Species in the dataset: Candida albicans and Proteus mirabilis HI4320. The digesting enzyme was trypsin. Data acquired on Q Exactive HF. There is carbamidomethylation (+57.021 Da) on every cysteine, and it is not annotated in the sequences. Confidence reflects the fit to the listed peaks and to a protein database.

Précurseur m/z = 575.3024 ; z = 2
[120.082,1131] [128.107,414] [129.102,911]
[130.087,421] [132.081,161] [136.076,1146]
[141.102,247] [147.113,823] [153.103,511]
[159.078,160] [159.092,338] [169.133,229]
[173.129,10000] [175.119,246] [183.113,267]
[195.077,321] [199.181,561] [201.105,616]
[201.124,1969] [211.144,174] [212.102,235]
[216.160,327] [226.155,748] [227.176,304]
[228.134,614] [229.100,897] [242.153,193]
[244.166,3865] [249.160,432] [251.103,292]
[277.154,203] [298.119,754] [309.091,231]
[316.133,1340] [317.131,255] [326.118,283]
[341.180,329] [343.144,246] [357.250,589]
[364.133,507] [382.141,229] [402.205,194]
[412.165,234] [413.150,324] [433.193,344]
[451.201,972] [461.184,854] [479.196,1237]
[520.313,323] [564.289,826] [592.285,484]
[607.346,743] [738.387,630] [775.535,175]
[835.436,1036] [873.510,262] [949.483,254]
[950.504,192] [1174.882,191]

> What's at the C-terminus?
Residue: lysine (K).

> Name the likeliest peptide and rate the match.
SLNPMSYLPK (confidence 99%)

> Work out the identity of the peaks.
mz,ion
147.113,y1
244.166,y2
357.250,y3
520.313,y4
607.346,y5
738.387,y6
835.436,y7
949.483,y8
201.124,b2
129.102,y1-H2O
130.087,y1-NH3
226.155,y2-H2O
183.113,b2-H2O
173.129,a2
201.105,PM-CO internal
211.144,LP internal
212.102,NP internal
228.134,LN internal
229.100,PM internal
249.160,YL-CO internal
251.103,SY internal
277.154,YL internal
316.133,PMS internal
343.144,NPM internal
364.133,MSY-H2O internal
382.141,MSY internal
479.196,PMSY internal
592.285,PMSYL internal
136.076,imm(Y)

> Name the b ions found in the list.
b2.

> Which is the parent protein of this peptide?
Lipoprotein (nlpD, B4F222, Proteus mirabilis), residues 364 to 373.

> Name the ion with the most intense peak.
m/z 173.129: a2, the first 2 residues (SL), charge 1+, minus CO.